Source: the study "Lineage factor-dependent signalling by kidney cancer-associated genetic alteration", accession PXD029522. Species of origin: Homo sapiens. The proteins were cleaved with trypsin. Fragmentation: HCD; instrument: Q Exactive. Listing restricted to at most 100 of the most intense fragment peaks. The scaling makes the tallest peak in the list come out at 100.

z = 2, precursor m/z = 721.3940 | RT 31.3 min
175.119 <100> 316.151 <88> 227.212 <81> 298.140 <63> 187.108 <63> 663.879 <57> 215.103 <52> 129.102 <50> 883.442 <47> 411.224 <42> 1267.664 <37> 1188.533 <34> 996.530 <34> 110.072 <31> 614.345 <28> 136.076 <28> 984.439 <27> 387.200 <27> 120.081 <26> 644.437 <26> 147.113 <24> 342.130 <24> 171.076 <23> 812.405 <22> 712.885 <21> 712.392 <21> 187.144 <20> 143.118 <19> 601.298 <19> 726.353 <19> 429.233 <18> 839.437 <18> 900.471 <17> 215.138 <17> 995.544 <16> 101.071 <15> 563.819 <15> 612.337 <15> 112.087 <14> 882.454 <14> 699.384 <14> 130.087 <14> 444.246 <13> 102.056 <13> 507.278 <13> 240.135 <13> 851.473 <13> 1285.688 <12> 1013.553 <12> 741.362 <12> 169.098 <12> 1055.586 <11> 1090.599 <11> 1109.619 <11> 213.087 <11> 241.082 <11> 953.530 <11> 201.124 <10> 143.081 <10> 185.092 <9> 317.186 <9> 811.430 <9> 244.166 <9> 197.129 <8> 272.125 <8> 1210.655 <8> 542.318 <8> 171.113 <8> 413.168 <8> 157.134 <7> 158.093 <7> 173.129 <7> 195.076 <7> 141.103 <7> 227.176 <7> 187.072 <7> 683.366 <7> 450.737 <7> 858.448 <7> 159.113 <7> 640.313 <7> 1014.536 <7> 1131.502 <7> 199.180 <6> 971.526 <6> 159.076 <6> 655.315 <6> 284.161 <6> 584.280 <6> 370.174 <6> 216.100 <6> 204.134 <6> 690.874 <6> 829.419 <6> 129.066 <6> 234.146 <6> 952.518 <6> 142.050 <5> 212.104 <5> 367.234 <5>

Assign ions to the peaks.
imm R-NH3 (112.087); int(AA) (143.081); y1-NH3+ (158.093); int(VT-CO) (173.129); y1+ (175.119); int(PD-CO) (185.092); a2+ (187.108); int(TI-CO) (187.144); int(TI-H2O) (197.129); int(IL-CO) (199.180); int(VT) (201.124); int(PD) (213.087); b2+ (215.103); int(TI) (215.138); int(IL) (227.176); b3-H2O+ (298.140); b3+ (316.151); y3-NH3+ (370.174); y3+ (387.200); b4-H2O+ (411.224); b4+ (429.233); y8++ (450.737); y9++ (507.278); b5+ (542.318); y10++ (563.819); y11++ (614.345); y5-NH3+ (640.313); y12++ (663.879); precursor-H2O++ (712.392); precursor-NH3++ (712.885); y6-NH3+ (741.362); y7-NH3+ (812.405); b9-NH3+ (882.454); y8-NH3+ (883.442); y8+ (900.471); y9-H2O+ (995.544); y9-NH3+ (996.530); y9+ (1013.553); b10+ (1055.586); y11-NH3+ (1210.655); b12+ (1267.664)

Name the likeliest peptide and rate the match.
1. DVTILAATNRPDR | 99%

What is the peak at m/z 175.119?
The annotation at m/z 175.119 is y1+, which stands for the last residue (R), charge 1+.